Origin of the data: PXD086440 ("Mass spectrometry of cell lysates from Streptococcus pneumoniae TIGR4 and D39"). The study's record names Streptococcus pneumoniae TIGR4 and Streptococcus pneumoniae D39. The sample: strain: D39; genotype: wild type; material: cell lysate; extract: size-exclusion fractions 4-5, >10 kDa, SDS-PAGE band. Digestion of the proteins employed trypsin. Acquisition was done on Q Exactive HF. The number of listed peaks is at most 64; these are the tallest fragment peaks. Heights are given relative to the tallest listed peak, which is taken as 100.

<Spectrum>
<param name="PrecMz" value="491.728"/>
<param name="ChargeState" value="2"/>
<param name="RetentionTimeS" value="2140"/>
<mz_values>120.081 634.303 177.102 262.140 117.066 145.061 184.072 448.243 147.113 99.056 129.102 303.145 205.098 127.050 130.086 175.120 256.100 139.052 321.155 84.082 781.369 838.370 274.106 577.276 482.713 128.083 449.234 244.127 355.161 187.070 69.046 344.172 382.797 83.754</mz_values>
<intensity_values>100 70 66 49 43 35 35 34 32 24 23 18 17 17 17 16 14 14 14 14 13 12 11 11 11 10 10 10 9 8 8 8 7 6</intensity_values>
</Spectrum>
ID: GSGFGESVDK, probability 99%
Modified residues: none; Elemental formula: C41H63N11O17; Calculated monoisotopic mass: 981.4403 Da; Matched intensity: 79%; Cleavages seen: 7 of 9; From protein: Phosphate acetyltransferase (pta, A0A0H2ZPD3); Location: 206-215; Taxon: Streptococcus pneumoniae; Stretches of unproven order: G1-S2, S7-V8
Assigned peaks: 84.082 immonium K-NH3 | 117.066 a(2) | 120.081 immonium F | 127.050 b(2)-H2O | 129.102 y(1)-H2O | 130.086 y(1)-NH3 | 145.061 b(2) | 147.113 y(1) | 177.102 internal-GF-CO | 184.072 b(3)-H2O | 187.070 internal-GE | 205.098 internal-GF | 244.127 y(2)-H2O | 262.140 y(2) | 274.106 internal-GES | 448.243 y(4) | 482.713 parent-H2O²⁺ | 577.276 y(5) | 634.303 y(6) | 781.369 y(7)